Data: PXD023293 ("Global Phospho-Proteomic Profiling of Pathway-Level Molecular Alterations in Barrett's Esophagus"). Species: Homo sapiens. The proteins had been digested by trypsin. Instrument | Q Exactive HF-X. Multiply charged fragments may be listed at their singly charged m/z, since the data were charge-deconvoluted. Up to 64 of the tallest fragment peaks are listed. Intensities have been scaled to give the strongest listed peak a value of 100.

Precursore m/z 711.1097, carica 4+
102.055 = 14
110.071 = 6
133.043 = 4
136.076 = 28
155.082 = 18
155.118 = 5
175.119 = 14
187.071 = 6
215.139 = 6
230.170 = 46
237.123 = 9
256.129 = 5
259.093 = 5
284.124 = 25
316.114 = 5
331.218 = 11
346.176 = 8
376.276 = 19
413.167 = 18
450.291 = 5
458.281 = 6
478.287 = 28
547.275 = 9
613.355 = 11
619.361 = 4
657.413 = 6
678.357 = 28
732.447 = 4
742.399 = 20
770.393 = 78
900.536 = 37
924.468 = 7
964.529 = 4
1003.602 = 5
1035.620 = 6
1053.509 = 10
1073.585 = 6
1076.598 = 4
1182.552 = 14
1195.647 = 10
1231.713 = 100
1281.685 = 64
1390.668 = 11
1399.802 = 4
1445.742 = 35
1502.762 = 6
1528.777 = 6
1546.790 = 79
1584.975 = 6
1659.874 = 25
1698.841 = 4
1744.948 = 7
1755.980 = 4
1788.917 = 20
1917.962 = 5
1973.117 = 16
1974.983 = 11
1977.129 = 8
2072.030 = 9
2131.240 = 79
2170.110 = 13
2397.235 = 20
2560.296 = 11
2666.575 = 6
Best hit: [+229.1629]-TFYEPGEEITYSC[+57.0215]K[+229.1629]PGYVSR
Estimated confidence: almost certain, 99%
Modified residues: a TMT 6/10/11-plex tag on the N-terminus, carbamidomethylation on C13 and a TMT 6/10/11-plex tag on K14 | Calculated mass: 2840.4097 Da | From protein: Beta-2-glycoprotein 1 (APOH, P02749) | Position in protein: 39-58 | Observed mass: 2840.410 Da
Peak assignments: 175.119 y1; 678.357 y6; 1035.620 y7; 1195.647 y8; 1445.742 y10; 1546.790 y11; 1659.874 y12; 1788.917 y13; 1917.962 y14; 1974.983 y15; 2072.030 y16; 331.218 b1; 478.287 b2; 770.393 b4; 924.468 b6; 1053.509 b7; 1182.552 b8; 1528.777 y11-H2O; 450.291 a2; 613.355 a3; 742.399 a4; 284.124 internal EPG; 316.114 internal GEE; 413.167 internal EPGE; 102.055 immonium E; 133.043 immonium C(cam); 136.076 immonium Y; 230.170 intact tag